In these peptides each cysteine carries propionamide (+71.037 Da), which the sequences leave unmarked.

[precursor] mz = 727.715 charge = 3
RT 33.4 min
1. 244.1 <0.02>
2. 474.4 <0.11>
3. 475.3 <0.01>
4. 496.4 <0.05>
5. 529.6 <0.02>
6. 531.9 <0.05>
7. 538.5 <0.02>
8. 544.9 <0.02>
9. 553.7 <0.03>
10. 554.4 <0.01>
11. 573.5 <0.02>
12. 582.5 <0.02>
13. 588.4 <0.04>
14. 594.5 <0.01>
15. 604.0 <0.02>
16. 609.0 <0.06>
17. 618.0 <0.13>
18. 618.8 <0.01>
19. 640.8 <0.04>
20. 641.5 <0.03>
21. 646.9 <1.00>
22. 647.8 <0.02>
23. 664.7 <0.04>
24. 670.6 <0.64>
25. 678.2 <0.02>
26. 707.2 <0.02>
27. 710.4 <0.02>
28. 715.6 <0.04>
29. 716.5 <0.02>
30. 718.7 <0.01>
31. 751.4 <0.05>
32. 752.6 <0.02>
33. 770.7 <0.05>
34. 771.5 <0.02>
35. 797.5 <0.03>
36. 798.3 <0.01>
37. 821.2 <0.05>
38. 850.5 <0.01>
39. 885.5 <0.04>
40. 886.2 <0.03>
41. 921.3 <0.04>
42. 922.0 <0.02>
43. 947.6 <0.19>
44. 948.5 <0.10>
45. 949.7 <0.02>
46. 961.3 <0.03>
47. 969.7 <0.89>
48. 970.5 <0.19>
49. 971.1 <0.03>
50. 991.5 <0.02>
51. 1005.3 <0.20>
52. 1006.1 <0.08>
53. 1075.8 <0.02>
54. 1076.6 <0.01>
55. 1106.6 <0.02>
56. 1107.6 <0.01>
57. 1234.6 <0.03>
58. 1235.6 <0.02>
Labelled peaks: b3 at 244.1, y9 2+ at 474.4, b12-H2O 2+ at 544.9, b12 2+ at 553.7, y6 at 588.4, b13 2+ at 618.0, y19 3+ at 646.9, y20 3+ at 670.6, y7 at 751.4, y7 M+1 at 752.6, y15 2+ at 770.7, b16 2+ at 797.5, y16 2+ at 821.2, y17 2+ at 885.5, y18 2+ at 921.3, y9 at 947.6, y9 M+1 at 948.5, y19 2+ at 969.7, y20 2+ at 1005.3, y10 at 1075.8, y10 M+1 at 1076.6, b13 at 1234.6, b13 M+1 at 1235.6
Best candidate: TAAPAETGQHAAQPVYGTVLAK (99%)
Chemical formula: C96H153N27O31
Intensity explained: 78%
Cleavages seen: 10 of 21
Measured neutral mass: 2180.123 Da
Stretches of unproven order: T1-A2, G8-A12, P14-V15, G17-K22

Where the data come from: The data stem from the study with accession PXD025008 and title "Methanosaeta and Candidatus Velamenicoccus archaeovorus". Metaproteomics of a methanogenic limonene-degrading enrichment culture containing Methanosaeta and the Omnitrophica (OP3) epibiont Candidatus Velamenicoccus archaeovorus, to study its predatory metabolism. Two replicate cultures were split by differential centrifugation into three cell fractions (10kS cells, 100S aggregates, 100S cells), each separated by SDS-PAGE into 10 gel slices. Sample details: run type: fraction series; organism: Methanosaeta and Candidatus Velamenicoccus archaeovorus (enrichment culture); material: cells; medium: methanogenic medium with limonene as carbon source; extract: 10 000 S pellet (10kS cells); fraction: gel slice 10. Enzyme: trypsin. Spectra were recorded on LTQ Orbitrap Velos using CID fragmentation. MS2 resolution: low (0.5 m/z tolerance).